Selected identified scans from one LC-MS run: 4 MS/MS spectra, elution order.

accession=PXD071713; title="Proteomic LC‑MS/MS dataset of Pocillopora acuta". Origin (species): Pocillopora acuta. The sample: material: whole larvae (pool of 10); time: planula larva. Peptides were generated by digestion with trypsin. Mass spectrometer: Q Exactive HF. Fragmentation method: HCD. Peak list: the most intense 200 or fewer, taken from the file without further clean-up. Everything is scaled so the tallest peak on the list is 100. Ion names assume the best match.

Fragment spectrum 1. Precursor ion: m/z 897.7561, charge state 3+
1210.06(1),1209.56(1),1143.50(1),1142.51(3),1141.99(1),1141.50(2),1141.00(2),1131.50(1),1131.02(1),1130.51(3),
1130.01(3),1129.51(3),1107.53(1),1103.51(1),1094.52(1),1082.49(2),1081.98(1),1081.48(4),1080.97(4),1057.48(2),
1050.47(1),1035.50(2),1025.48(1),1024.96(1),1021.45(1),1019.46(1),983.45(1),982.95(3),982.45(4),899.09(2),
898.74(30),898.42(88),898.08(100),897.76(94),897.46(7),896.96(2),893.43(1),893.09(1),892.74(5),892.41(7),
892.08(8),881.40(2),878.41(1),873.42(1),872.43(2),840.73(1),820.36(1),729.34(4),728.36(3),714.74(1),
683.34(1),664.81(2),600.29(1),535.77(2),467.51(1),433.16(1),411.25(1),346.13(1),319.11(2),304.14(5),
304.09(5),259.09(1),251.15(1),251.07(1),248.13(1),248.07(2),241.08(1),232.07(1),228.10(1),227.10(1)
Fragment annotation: 411.25 = y(3)+ +HVR | 872.43 = y(7)+ | 1035.50 = y(8)+ +Y | 982.45 = y(16)++ | 1103.51 = y(18)++ +LE | 728.36 = b(6)+ | 535.77 = b(9)++ +ARD | 600.29 = b(10)++ +E | 664.81 = b(11)++ +E | 729.34 = b(12)++ +E | 1019.46 = b(17)++ | 1141.00 = b(19)++ +NE | 1094.52 = y(18)-H2O++ | 820.36 = b(14)-NH3++ | 892.08 = precursor-NH3+++ | 897.76 = precursor+++ | 241.08 = internal-EE-H2O | 259.09 = internal-EE | 892.41 = precursor-NH3+++ isotope | 892.74 = precursor-NH3+++ 2nd isotope | 898.08 = precursor+++ isotope | 898.42 = precursor+++ 2nd isotope | 982.95 = y(16)++ isotope | 983.45 = y(16)++ 2nd isotope | 1141.50 = b(19)++ isotope
Top candidate: AREELEARDEEEQAYFANEHVR (fairly confident)

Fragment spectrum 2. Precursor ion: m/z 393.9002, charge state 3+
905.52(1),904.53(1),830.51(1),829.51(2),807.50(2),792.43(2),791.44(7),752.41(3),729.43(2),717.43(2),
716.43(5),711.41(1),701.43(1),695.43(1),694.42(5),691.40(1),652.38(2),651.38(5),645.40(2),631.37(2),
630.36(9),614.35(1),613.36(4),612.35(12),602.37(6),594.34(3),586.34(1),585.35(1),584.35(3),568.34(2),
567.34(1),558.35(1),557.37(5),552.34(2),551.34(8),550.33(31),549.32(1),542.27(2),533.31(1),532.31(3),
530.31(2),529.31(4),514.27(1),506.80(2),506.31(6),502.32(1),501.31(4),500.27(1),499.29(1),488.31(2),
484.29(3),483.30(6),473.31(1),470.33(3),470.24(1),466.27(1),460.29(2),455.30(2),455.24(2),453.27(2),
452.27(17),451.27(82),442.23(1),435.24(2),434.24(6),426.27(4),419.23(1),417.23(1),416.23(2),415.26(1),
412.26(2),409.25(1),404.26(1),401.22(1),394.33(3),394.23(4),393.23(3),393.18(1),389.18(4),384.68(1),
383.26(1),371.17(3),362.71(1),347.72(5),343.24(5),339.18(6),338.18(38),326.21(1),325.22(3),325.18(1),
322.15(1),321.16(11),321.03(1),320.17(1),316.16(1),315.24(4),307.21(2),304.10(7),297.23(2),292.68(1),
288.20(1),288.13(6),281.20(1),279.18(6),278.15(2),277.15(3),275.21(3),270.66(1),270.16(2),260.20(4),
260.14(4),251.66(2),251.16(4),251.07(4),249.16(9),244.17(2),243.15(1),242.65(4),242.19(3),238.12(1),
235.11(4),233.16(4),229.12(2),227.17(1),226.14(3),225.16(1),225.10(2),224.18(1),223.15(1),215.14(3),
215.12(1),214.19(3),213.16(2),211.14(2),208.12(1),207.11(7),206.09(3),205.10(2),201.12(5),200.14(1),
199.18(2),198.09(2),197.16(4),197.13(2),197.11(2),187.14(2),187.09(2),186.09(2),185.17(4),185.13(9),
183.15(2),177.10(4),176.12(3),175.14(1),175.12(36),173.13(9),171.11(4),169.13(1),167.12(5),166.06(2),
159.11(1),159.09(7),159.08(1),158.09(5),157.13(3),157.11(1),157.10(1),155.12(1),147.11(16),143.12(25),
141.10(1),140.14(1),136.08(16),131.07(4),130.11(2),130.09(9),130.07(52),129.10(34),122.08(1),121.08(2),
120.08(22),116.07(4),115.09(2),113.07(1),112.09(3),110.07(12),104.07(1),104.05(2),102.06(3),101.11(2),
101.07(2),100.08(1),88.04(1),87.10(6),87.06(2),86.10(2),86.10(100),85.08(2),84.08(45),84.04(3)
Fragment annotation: 175.12 = y(1)+ +R | 338.18 = y(2)+ +Y | 451.27 = y(3)+ +L | 226.14 = y(3)++ | 550.33 = y(4)+ +V | 651.38 = y(5)+ +T | 419.23 = y(6)++ +W | 242.19 = b(2)+ +KI | 343.24 = b(3)+ +T | 529.31 = b(4)+ +W | 630.36 = b(5)+ +T | 729.43 = b(6)+ +V | 157.11 = y(1)-H2O+ | 158.09 = y(1)-NH3+ | 320.17 = y(2)-H2O+ | 321.16 = y(2)-NH3+ | 434.24 = y(3)-NH3+ | 224.18 = b(2)-H2O+ | 225.16 = b(2)-NH3+ | 325.22 = b(3)-H2O+ | 326.21 = b(3)-NH3+ | 612.35 = b(5)-H2O+ | 711.41 = b(6)-H2O+ | 101.11 = a(1)+ | 214.19 = a(2)+ | 315.24 = a(3)+ | 602.37 = a(5)+ | 173.13 = internal-TV-CO | 185.17 = internal-VL-CO | 187.14 = internal-IT-CO | 197.13 = internal-IT-H2O | 201.12 = internal-TV | 213.16 = internal-VL | 215.14 = internal-IT | 249.16 = internal-LY-CO | 260.14 = internal-TW-CO | 277.15 = internal-LY | 288.13 = internal-TW | 371.17 = internal-TWT-H2O | 389.18 = internal-TWT | 401.22 = internal-ITW | 84.08 = K-NH3 immonium | 86.10 = L/I immonium | 112.09 = R-NH3 immonium | 136.08 = Y immonium | 159.09 = W immonium | 85.08 = K-NH3 immonium isotope | 87.10 = L/I immonium isotope | 176.12 = y(1)+ isotope | 339.18 = y(2)+ isotope | 452.27 = y(3)+ isotope | 453.27 = y(3)+ 2nd isotope | 530.31 = b(4)+ isotope | 551.34 = y(4)+ isotope | 552.34 = y(4)+ 2nd isotope | 613.36 = b(5)-H2O+ isotope | 631.37 = b(5)+ isotope | 652.38 = y(5)+ isotope
Top candidate: KITWTVLYR (confident)

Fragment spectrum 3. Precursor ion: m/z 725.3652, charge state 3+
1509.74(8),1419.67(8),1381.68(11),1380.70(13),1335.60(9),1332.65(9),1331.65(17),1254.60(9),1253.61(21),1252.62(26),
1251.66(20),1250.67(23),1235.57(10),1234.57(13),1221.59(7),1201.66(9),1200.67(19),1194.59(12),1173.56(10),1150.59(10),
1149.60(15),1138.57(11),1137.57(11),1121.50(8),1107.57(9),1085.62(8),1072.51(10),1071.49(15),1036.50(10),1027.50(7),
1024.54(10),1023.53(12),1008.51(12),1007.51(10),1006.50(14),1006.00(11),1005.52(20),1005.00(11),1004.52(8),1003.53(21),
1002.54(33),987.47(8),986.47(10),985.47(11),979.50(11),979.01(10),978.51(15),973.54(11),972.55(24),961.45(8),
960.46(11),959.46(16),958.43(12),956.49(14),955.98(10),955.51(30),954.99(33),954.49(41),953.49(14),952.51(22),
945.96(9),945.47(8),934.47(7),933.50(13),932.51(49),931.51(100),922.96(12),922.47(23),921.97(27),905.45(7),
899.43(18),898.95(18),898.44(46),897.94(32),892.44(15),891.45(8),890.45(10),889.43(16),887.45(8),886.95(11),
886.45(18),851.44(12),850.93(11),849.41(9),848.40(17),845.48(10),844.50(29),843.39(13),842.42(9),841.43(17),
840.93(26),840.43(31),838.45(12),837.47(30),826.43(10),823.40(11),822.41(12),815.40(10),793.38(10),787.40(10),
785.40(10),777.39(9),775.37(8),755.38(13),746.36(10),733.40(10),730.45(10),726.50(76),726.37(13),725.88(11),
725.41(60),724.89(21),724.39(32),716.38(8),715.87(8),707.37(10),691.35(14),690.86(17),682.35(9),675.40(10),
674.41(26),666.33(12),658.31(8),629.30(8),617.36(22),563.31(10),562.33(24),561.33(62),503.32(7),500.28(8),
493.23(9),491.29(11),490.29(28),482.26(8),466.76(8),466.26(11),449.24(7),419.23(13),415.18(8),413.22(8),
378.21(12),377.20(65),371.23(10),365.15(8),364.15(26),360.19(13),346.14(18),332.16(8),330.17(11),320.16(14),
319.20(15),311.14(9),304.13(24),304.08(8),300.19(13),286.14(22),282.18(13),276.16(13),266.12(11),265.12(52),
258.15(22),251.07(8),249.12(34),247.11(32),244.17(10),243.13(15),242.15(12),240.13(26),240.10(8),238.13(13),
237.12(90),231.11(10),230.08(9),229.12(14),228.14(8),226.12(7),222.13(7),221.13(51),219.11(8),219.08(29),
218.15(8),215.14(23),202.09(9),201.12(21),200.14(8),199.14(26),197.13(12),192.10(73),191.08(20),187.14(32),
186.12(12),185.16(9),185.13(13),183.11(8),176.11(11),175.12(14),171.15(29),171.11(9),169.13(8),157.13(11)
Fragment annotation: 675.40 = y(6)+ | 1194.59 = y(10)+ | 1331.65 = y(11)+ +H | 666.33 = y(11)++ | 715.87 = y(12)++ +V | 822.41 = y(15)++ +AAA | 850.93 = y(16)++ +G | 886.45 = y(17)++ +A | 921.97 = y(18)++ +A | 978.51 = y(19)++ +I | 219.08 = b(2)+ +SM | 332.16 = b(3)+ +I | 842.42 = b(17)++ | 191.08 = a(2)+ | 851.44 = y(16)++ isotope | 886.95 = y(17)++ isotope | 887.45 = y(17)++ 2nd isotope | 922.47 = y(18)++ isotope | 979.01 = y(19)++ isotope | 1332.65 = y(11)+ isotope
Top candidate: SMIAAGAAAVHFEDQLASEKK (fairly confident)

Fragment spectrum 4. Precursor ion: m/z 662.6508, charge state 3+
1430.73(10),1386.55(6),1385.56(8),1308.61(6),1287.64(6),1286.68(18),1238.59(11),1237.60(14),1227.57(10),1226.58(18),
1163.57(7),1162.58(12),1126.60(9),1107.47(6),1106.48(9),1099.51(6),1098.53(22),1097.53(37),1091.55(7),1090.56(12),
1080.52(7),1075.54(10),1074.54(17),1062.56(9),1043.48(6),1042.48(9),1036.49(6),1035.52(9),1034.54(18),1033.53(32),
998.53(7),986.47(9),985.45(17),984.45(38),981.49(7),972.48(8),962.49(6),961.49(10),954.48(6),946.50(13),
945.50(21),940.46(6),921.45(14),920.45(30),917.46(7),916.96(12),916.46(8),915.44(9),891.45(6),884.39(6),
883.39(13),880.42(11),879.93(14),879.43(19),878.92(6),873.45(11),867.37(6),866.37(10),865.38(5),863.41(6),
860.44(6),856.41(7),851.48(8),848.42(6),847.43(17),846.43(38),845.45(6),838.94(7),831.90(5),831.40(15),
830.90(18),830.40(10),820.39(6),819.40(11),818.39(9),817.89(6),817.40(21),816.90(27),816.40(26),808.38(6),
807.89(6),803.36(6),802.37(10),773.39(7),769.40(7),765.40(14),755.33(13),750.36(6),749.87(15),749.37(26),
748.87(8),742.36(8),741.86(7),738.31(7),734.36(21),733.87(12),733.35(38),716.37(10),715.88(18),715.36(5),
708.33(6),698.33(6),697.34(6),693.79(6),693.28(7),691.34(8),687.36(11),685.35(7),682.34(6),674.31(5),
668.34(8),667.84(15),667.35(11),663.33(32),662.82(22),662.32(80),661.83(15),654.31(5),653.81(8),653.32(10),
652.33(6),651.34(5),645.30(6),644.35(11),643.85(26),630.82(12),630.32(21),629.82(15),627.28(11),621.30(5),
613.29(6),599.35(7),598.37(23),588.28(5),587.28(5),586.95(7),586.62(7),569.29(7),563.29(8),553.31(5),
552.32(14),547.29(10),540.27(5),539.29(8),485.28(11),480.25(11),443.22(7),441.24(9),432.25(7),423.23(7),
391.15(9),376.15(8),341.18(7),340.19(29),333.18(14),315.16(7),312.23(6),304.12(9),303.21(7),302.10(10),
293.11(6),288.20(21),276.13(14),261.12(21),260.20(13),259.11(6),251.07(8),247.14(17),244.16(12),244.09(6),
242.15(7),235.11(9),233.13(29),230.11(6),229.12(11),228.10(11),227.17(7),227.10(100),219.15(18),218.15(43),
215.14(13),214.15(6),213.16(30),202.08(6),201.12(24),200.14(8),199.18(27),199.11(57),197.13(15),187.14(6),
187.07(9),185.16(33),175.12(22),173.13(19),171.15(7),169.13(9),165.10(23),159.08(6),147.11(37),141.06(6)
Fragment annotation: 175.12 = y(1)+ +R | 303.21 = y(2)+ +K | 432.25 = y(3)+ +E | 547.29 = y(4)+ +D | 733.35 = y(6)+ +AD | 846.43 = y(7)+ +L | 945.50 = y(8)+ +V | 1074.54 = y(9)+ +E | 1237.60 = y(10)+ +Y | 741.86 = y(13)++ +SSA | 276.13 = b(2)+ +FQ | 259.11 = b(2)-NH3+ | 742.36 = y(13)++ isotope | 847.43 = y(7)+ isotope | 946.50 = y(8)+ isotope | 1075.54 = y(9)+ isotope
Top candidate: FQDLSSAYEVLADDEKR (fairly confident)
Likely co-fragmented peptide: IVVFVGSPVETDEKELVK [z=3] - 147.11 = y(1)+ | 213.16 = b(2)+ | 312.23 = b(3)+ | 1090.56 = y(9)+ | 1286.68 = y(11)+ | 1430.73 = y(13)+